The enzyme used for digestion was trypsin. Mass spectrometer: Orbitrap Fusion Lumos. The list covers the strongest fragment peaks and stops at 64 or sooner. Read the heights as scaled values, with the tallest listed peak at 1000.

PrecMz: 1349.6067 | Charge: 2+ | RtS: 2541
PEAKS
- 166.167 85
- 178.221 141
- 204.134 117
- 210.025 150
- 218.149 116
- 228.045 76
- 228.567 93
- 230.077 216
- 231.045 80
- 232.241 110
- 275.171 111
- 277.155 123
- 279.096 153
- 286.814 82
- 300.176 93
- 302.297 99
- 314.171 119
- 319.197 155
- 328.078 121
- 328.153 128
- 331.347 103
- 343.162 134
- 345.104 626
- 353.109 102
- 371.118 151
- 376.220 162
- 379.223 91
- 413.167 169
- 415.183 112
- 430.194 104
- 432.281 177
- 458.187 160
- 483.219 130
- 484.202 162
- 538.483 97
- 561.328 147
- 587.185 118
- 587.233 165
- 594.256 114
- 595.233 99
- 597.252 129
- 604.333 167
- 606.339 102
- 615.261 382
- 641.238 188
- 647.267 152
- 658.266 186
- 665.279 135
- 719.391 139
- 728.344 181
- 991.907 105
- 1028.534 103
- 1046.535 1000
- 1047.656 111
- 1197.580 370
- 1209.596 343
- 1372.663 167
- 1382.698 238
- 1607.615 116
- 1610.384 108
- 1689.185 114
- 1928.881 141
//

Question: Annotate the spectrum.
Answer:
218.149  y2
230.077  b2
314.171  internal-IEA
319.197  y3
328.078  b3-NH3
343.162  internal-NDI
345.104  b3
415.183  internal-PTES
430.194  a4
432.281  y4
458.187  b4
561.328  y5
587.233  b5
615.261  internal-PTESAE
641.238  b6-NH3
658.266  b6
719.391  y7
1028.534  y10-H2O
1046.535  y10
1209.596  y11
1372.663  y12

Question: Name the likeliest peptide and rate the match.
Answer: DNDIEAINYDYYYPTESAEITAK
Estimated confidence: 99%
Could also be: none

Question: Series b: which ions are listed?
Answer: b2, b3, b4, b5 and b6.

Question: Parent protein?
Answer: Hypothetical lipoprotein (Fjoh_4803, A5FAG0), residues 28 to 50.